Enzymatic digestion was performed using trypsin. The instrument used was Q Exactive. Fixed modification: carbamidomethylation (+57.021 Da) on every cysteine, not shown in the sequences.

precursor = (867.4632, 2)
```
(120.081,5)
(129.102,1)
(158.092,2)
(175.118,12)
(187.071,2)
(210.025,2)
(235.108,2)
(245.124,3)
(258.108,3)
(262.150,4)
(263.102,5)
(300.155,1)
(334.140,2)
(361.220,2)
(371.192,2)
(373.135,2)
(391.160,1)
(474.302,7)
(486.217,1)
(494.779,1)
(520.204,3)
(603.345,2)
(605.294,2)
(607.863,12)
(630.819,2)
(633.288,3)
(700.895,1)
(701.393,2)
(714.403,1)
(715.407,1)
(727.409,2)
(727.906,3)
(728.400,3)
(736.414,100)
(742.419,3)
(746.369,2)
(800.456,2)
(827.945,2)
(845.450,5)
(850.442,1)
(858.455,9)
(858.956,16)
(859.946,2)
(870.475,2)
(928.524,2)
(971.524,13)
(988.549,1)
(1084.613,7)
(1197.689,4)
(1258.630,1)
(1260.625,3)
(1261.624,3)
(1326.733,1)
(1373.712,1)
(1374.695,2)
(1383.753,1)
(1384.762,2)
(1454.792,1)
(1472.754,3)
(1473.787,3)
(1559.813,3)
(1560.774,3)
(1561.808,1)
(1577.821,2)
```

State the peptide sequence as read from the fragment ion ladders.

The uncharged mass of the precursor at m/z 867.4632 (2+) is 1732.912 Da.

From the C-terminus, the y series, with water plus one proton (19.018) as its origin:
y1 175.118: +156.100 = R
y2 262.150: +87.032 = S
y3 361.220: +99.070 = V
y4 474.302: +113.082 = L/I
y5 603.345: +129.043 = E
y? 988.549: +385.204 = an unread stretch
Difference between MH+ and the last y ion: 745.37 = an unread stretch

b ladder from the N-terminus, baseline proton = 1.007:
b2 263.102: +262.095 = a gap that may be D + F, or M + M (this step gives no order)
b3 334.140: +71.038 = A
b4 391.160: +57.020 = G
b5 520.204: +129.044 = E
b6 633.288: +113.084 = L/I
b7 746.369: +113.081 = L/I
b? 1260.625: +514.256 = an unread stretch
b? 1373.712: +113.087 = L/I
b? 1559.813: +186.101 = a gap that may be S + V (this step gives no order)
The whole peptide (MH+ - H2O) lies 156.10 above the last b ion, matching R

Together the steps give [262.095 Da]AGELL[385.204 Da]ELVSR, with each open stretch written as its mass. I and L are not distinguished.

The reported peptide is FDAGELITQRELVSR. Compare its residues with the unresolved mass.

Gap 262.095 -> FD (262.095)
Gap 385.204 -> TQR (385.207)
Total: 1732.911 Da calculated, 1732.912 Da from the precursor.

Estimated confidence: almost certain, 99%
Assigned peaks: 120.081 immonium F, 158.092 y1-NH3, 175.118 y1, 187.071 internal DA, 235.108 a2, 245.124 y2-NH3, 258.108 internal AGE, 262.150 y2, 263.102 b2, 300.155 internal GEL, 334.140 b3, 361.220 y3, 371.192 internal AGEL, 373.135 internal DAGE, 391.160 b4, 474.302 y4, 494.779 y8^2+, 520.204 b5, 603.345 y5, 605.294 a6, 607.863 y10^2+, 630.819 b11^2+, 633.288 b6, 700.895 y12^2+, 701.393 y12^2+ isotope, 727.409 y13-H2O^2+, 727.906 y13-NH3^2+, 736.414 y13^2+, 742.419 y6-NH3, 746.369 b7, 858.455 precursor-H2O^2+, 858.956 precursor-NH3^2+, 870.475 y7-NH3, 971.524 y8-NH3, 988.549 y8, 1084.613 y9-NH3, 1197.689 y10-NH3, 1260.625 b11, 1261.624 b11 isotope, 1326.733 y11-NH3, 1373.712 b12, 1383.753 y12-NH3, 1384.762 y12-NH3 isotope, 1559.813 b14